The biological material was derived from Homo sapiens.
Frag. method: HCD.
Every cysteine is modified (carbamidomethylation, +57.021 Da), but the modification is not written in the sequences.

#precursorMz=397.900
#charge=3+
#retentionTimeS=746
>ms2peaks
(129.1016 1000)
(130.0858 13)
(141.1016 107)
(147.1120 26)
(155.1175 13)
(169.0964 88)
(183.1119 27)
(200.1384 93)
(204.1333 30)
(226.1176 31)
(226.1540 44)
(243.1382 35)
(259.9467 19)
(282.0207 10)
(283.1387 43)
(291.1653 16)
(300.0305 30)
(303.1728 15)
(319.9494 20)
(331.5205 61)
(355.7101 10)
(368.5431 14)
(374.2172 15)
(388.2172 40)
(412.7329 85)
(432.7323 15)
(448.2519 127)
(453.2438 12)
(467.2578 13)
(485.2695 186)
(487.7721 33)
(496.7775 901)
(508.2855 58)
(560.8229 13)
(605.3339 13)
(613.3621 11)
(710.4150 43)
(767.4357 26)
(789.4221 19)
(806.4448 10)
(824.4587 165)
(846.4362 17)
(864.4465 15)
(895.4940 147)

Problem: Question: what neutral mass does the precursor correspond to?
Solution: In daltons, 1190.678, from (m/z − 1.00728) × 3.

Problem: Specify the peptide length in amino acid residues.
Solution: Residues: 13.

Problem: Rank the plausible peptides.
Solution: AKPAGGPKPPSGK (0.99)

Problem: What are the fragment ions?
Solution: {"147.1120": "y1", "204.1333": "y2", "291.1653": "y3", "388.2172": "y4", "485.2695": "y5", "243.1382": "y5 2+", "613.3621": "y6", "710.4150": "y7", "355.7101": "y7 2+", "767.4357": "y8", "824.4587": "y9", "412.7329": "y9 2+", "895.4940": "y10", "448.2519": "y10 2+", "496.7775": "y11 2+", "331.5205": "y11 3+", "560.8229": "y12 2+", "374.2172": "y12 3+", "200.1384": "b2", "129.1016": "y1-H2O", "130.0858": "y1-NH3", "467.2578": "y5-H2O", "806.4448": "y9-H2O", "487.7721": "y11-H2O 2+", "183.1119": "b2-NH3", "141.1016": "int. PA-CO", "169.0964": "int. PA", "226.1176": "int. PAG", "226.1540": "int. KP", "283.1387": "int. PAGG", "508.2855": "int. PAGGPK"}